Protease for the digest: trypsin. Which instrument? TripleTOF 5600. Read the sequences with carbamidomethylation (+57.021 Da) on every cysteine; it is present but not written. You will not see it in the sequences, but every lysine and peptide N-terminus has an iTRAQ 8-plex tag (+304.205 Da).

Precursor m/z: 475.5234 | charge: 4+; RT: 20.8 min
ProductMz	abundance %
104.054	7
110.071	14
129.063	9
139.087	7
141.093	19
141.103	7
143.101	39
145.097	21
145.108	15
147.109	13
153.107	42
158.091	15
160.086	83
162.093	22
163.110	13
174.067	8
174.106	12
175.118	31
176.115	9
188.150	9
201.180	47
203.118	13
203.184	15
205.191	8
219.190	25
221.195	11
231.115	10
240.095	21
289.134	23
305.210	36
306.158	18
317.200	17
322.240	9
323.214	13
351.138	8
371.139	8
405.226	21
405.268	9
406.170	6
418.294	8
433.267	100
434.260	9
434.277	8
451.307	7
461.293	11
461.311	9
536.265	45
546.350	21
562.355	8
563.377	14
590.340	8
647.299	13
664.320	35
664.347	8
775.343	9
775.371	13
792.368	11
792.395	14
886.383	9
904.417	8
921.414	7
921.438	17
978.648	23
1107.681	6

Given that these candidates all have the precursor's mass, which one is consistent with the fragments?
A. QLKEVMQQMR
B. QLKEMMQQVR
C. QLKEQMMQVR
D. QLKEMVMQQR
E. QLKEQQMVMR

E fits best.

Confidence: high
Fragment assignments: imm(M) at 104.054, y1-NH3 at 158.091, y1 at 175.118, y3 2+ at 203.118, y2-NH3 at 289.134, tag ion at 305.210, y2 at 306.158, y3 at 405.226, a1 at 405.268, b1 at 433.267, y4 at 536.265, b2 at 546.350, y5-NH3 at 647.299, y5 at 664.320, y6-NH3 at 775.371, y6 at 792.395, y7-NH3 at 904.417, y7 at 921.438, b3 at 978.648, b4 at 1107.681